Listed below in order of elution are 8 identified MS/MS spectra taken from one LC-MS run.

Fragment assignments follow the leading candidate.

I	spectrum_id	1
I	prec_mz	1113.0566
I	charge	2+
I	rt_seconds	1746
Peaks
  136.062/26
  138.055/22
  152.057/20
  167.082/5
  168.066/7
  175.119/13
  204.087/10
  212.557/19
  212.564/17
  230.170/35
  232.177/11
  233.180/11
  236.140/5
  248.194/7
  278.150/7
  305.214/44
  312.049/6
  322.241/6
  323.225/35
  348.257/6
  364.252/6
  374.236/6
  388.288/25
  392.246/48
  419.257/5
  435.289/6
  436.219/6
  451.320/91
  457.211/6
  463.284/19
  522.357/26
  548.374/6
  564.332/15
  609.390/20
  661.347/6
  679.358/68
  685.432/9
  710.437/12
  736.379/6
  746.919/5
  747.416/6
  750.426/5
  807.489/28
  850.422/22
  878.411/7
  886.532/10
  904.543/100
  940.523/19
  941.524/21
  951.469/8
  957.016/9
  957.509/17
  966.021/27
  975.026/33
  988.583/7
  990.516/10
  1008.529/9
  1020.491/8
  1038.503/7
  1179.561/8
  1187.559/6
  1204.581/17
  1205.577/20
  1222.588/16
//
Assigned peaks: y1+ +K[+304.2071] = 451.320; y2+ +A = 522.357; y3+ +S = 609.390; y4+ +T = 710.437; y5+ +P = 807.489; y6+ +P = 904.543; b1+ +[+304.2071]-S = 392.246; b2+ +A = 463.284; b3+ +T = 564.332; b4+ +D = 679.358; b5+ +G = 736.379; b6+ +N = 850.422; b7+ +T = 951.469; b8+ +S = 1038.503; y6-H2O+ = 886.532; b4-H2O+ = 661.347; b8-H2O+ = 1020.491; b10-H3PO4+ = 1222.588; a1+ = 364.252; a2+ = 435.289; cleaved tag = 305.214
ID: [+304.2071]-SATDGNTSTT[+79.9663]PPTSAK[+304.2071] selected as M+1 (prob. 0.85); [+304.2071]-SATDGNTST[+79.9663]TPPTSAK[+304.2071] selected as M+1 (prob. 0.10)
Positional isomers that this scan does not fully resolve.

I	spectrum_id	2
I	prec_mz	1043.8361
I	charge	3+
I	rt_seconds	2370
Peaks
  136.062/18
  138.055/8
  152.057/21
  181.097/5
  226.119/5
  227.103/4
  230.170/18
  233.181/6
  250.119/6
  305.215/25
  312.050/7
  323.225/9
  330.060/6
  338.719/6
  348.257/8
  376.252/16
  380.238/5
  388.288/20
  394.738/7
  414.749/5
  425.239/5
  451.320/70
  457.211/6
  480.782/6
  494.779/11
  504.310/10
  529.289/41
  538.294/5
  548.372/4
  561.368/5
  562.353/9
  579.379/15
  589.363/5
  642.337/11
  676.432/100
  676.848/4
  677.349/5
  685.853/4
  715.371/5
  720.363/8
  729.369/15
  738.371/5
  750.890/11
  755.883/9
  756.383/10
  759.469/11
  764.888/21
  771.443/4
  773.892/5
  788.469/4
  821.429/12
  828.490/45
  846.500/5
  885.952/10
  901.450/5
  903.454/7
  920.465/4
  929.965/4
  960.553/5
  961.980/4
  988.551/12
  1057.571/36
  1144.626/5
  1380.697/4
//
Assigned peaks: y1+ +K[+304.2071] = 451.320; y2+ +Q = 579.379; y3+ +P = 676.432; y3++ = 338.719; b1+ +[+304.2071]-A = 376.252; b2+ +Q = 504.310; b4+ +QR = 788.469; b4++ = 394.738; b6+ +AE = 988.551; b6++ = 494.779; y2-H2O+ = 561.368; y2-NH3+ = 562.353; y4-H3PO4+ = 759.469; y4-H3PO4++ = 380.238; y5-H3PO4+ = 846.500; b4-NH3+ = 771.443; b7-H3PO4+ = 1057.571; b7-H3PO4++ = 529.289; b9-H3PO4++ = 642.337; b13-H3PO4++ = 821.429; b14-H3PO4++ = 885.952; a1+ = 348.257; a6+ = 960.553; internal-PQ = 226.119; internal-PE = 227.103; cleaved tag = 305.215
ID: [+304.2071]-AQQRAES[+79.9663]PETSAVESTQST[+79.9663]PQK[+304.2071] selected as M+1 (prob. 0.90)

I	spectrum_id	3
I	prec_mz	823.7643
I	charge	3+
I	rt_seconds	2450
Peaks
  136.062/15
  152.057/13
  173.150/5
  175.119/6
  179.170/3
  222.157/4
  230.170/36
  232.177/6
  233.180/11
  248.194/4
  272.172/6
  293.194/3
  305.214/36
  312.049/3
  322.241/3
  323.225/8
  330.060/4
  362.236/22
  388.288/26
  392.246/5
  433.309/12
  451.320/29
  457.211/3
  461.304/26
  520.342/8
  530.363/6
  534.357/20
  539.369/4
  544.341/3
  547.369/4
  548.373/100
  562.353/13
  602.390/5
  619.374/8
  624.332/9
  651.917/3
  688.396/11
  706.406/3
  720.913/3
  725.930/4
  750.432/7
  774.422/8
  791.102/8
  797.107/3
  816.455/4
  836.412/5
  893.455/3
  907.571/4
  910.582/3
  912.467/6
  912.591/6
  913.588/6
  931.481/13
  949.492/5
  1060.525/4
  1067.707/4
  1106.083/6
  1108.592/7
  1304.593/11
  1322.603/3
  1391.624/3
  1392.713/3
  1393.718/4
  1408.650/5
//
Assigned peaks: y1+ +K[+304.2071] = 451.320; y2+ +P = 548.373; y4+ +SK[+304.2071] = 1067.707; y4++ = 534.357; y7++ +EED = 720.913; b1+ +[+304.2071]-G = 362.236; b2+ +V = 461.304; b3+ +T = 562.353; b4+ +G = 619.374; y2-H2O+ = 530.363; b3-H2O+ = 544.341; b5-H3PO4+ = 688.396; b6-H3PO4+ = 816.455; b7-H3PO4+ = 931.481; b8-H3PO4+ = 1060.525; b10-H3PO4+ = 1304.593; b11-H3PO4+ = 1391.624; b12-H3PO4++ = 912.467; a2+ = 433.309; parent-H3PO4+++ = 791.102; internal-SK[+304.2071] = 520.342; cleaved tag = 305.214
ID: [+304.2071]-GVTGS[+79.9663]QDEEDSK[+304.2071]PK[+304.2071] (prob. 0.99)

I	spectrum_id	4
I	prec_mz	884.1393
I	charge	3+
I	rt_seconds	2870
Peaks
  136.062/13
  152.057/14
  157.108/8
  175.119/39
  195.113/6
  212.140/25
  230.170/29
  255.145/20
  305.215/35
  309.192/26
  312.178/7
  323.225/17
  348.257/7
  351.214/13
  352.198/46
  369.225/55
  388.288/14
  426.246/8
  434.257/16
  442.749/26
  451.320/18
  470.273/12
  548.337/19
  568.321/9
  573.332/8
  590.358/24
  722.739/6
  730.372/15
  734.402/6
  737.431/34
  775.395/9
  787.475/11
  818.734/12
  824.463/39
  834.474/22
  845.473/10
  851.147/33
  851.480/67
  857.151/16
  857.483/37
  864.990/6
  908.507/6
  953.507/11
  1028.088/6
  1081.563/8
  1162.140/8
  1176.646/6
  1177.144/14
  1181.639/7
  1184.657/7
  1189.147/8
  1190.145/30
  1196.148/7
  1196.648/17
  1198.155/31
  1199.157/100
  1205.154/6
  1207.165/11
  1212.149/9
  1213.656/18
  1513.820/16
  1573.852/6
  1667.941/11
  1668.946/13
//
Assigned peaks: y1+ +R = 175.119; y3+ +PP = 369.225; y4+ +T = 470.273; y7+ +PGI = 737.431; y8+ +S = 824.463; y9+ +E = 953.507; y10+ +Q = 1081.563; y13+ +PGK[+304.2071] = 1667.941; y13++ = 834.474; b1+ +[+304.2071]-E = 434.257; b2+ +R = 590.358; y1-H2O+ = 157.108; y2-NH3+ = 255.145; y3-H2O+ = 351.214; y3-NH3+ = 352.198; y6-NH3++ = 312.178; b2-NH3+ = 573.332; b5-H3PO4++ = 442.749; parent-H3PO4+++ = 851.147; cleaved tag = 305.215; parent-H3PO4+++ 13C = 851.480; y13+ 13C = 1668.946
ID: [+304.2071]-ERPQS[+79.9663]PGK[+304.2071]QESPGITPPR selected as M+1 (prob. 0.99)

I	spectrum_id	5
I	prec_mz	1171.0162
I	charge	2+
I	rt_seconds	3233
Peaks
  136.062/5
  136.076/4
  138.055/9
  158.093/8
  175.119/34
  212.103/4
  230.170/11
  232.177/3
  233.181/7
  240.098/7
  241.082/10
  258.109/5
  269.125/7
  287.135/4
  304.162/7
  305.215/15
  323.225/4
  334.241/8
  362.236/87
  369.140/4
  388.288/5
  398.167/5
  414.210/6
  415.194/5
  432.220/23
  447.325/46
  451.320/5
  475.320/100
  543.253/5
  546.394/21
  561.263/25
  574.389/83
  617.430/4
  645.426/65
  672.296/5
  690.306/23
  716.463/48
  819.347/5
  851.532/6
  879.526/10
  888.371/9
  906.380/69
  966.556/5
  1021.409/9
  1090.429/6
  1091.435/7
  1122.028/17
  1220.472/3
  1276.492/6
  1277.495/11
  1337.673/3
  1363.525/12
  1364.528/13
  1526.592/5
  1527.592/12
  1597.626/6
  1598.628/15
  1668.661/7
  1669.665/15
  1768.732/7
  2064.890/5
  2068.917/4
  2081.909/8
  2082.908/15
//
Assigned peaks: y1+ +R = 175.119; y2+ +E = 304.162; y3+ +Q = 432.220; y4+ +E = 561.263; y5+ +E = 690.306; y6+ +E = 819.347; y7+ +S = 906.380; y8+ +D = 1021.409; b1+ +[+304.2071]-G = 362.236; b2+ +L = 475.320; b3+ +V = 574.389; b4+ +A = 645.426; b5+ +A = 716.463; b6+ +Y = 879.526; b7+ +S = 966.556; y1-NH3+ = 158.093; y2-NH3+ = 287.135; y3-H2O+ = 414.210; y3-NH3+ = 415.194; y4-H2O+ = 543.253; y5-H2O+ = 672.296; y7-H2O+ = 888.371; y9-H3PO4+ = 1090.429; y11-H3PO4+ = 1276.492; y12-H3PO4+ = 1363.525; y13-H3PO4+ = 1526.592; y14-H3PO4+ = 1597.626; y15-H3PO4+ = 1668.661; a1+ = 334.241; a2+ = 447.325; a3+ = 546.394; a4+ = 617.430; a6+ = 851.532; internal-EQ-H2O = 240.098; internal-EQ = 258.109; immonium Y = 136.076; cleaved tag = 305.215; y9-H3PO4+ 13C = 1091.435; y11-H3PO4+ 13C = 1277.495; y12-H3PO4+ 13C = 1364.528; y13-H3PO4+ 13C = 1527.592; y14-H3PO4+ 13C = 1598.628; y15-H3PO4+ 13C = 1669.665
ID: [+304.2071]-GLVAAYSGES[+79.9663]DSEEEQER selected as M+1 (prob. 0.98)

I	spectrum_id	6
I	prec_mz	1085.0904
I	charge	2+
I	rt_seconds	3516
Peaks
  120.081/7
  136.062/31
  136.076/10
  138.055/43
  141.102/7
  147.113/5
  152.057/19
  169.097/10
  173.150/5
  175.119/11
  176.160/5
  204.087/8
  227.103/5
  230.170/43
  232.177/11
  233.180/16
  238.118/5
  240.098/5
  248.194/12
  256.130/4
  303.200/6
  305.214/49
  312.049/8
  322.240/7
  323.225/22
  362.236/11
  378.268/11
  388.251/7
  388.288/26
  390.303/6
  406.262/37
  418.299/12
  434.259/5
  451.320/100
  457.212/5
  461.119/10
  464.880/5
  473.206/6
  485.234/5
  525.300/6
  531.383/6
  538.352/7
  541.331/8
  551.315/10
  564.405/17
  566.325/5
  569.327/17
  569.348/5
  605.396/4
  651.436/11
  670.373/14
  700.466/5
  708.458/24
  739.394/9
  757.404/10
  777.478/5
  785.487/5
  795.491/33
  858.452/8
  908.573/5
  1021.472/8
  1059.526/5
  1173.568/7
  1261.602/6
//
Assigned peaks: y1+ +K[+304.2071] = 451.320; y2+ +L = 564.405; y3+ +S = 651.436; y4+ +G = 708.458; y5+ +S = 795.491; y6+ +I = 908.573; b1+ +[+304.2071]-T = 406.262; b2+ +Y = 569.327; b3+ +T = 670.373; b4+ +S = 757.404; b5+ +T = 858.452; b7+ +SN = 1059.526; b8+ +N = 1173.568; y5-H2O+ = 777.478; b2-H2O+ = 551.315; b4-H2O+ = 739.394; a1+ = 378.268; a2+ = 541.331; immonium Y = 136.076; cleaved tag = 305.214
ID: [+304.2071]-TYTSTSNNSISGSLK[+304.2071] selected as M+1 (prob. 0.99)

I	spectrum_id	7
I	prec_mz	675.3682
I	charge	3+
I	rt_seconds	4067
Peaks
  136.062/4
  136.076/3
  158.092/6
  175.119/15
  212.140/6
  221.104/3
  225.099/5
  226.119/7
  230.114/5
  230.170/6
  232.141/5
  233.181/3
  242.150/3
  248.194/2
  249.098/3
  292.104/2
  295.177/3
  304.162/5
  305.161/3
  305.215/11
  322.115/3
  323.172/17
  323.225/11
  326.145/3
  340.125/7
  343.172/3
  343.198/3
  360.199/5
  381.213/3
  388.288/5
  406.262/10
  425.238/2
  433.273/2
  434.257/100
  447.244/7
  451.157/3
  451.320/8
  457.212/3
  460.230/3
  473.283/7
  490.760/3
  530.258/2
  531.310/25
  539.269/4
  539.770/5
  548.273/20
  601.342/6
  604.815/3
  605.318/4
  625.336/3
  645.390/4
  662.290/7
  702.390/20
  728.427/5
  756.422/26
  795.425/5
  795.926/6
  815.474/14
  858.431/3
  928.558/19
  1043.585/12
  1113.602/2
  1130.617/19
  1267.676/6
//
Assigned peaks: y1+ +R = 175.119; y2+ +G = 232.141; y3+ +Q = 360.199; y4+ +I = 473.283; y5+ +Q = 601.342; y6+ +T = 702.390; y7+ +L = 815.474; y8+ +L = 928.558; y9+ +D = 1043.585; y10+ +S = 1130.617; y11+ +H = 1267.676; y14++ +PPQ = 795.425; b1+ +[+304.2071]-E = 434.257; b2+ +P = 531.310; b4+ +PQ = 756.422; b5++ +H = 447.244; b6++ +S = 490.760; b7++ +D = 548.273; b8++ +L = 604.815; y1-NH3+ = 158.092; y3-NH3+ = 343.172; y11-H2O++ = 625.336; b7-H2O++ = 539.269; a1+ = 406.262; a4+ = 728.427; internal-HS = 225.099; internal-PQ = 226.119; internal-TQ = 230.114; internal-QI = 242.150; internal-HSD-H2O = 322.115; internal-PPQ = 323.172; internal-HSD = 340.125; internal-LTQ = 343.198; internal-PPQH = 460.230; internal-PPQHSD = 662.290; cleaved tag = 305.215; b7-H2O++ 13C = 539.770; b8++ 13C = 605.318; y14++ 13C = 795.926
ID: [+304.2071]-EPPQHSDLLTQIQGR selected as M+1 (prob. 0.99)

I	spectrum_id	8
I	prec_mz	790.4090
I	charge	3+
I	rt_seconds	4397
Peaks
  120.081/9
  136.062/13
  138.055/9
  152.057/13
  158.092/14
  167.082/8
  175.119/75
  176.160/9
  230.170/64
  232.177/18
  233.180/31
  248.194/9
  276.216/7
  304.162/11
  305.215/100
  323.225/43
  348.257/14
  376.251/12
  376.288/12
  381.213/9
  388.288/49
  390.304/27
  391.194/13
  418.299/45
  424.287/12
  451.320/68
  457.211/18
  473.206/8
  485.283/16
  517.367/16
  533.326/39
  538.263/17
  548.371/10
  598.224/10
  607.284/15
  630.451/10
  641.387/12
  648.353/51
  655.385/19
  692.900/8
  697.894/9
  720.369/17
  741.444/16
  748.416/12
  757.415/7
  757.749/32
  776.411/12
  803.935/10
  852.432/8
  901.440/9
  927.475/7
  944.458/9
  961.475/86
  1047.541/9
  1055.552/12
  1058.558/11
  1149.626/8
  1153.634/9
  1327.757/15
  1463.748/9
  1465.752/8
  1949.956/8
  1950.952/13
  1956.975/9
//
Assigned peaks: y1+ +R = 175.119; y2+ +E = 304.162; y3+ +S = 391.194; y4+ +F = 538.263; b1+ +[+304.2071]-L = 418.299; b2+ +D = 533.326; b3+ +D = 648.353; b4+ +Q = 776.411; b6++ +TK[+304.2071] = 655.385; y1-NH3+ = 158.092; y5-H3PO4+ = 607.284; y6-H3PO4+ = 720.369; y9-H3PO4+ = 961.475; a1+ = 390.304; a4+ = 748.416; parent-H3PO4+++ = 757.415; immonium F = 120.081; cleaved tag = 305.215; parent-H3PO4+++ 13C = 757.749
ID: [+304.2071]-LDDQTK[+304.2071]PGSLS[+79.9663]FSER selected as M+1 (prob. 0.98)

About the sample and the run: Species of origin: Mus musculus. The study looks for mechanisms of therapeutic escape in CRLF2-rearranged Ph-like acute lymphoblastic leukemia patient-derived xenografts treated in vivo with the JAK inhibitor ruxolitinib. Leukemia cells harvested at five treatment timepoints from two xenograft models were combined in one TMT16 phosphoproteomics pool. The pool was fractionated, and each run is one fraction. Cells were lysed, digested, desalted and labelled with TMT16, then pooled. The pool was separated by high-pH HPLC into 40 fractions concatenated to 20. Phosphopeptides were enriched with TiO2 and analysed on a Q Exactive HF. enzyme=trypsin. Instrument and fragmentation method: Q Exactive HF, HCD.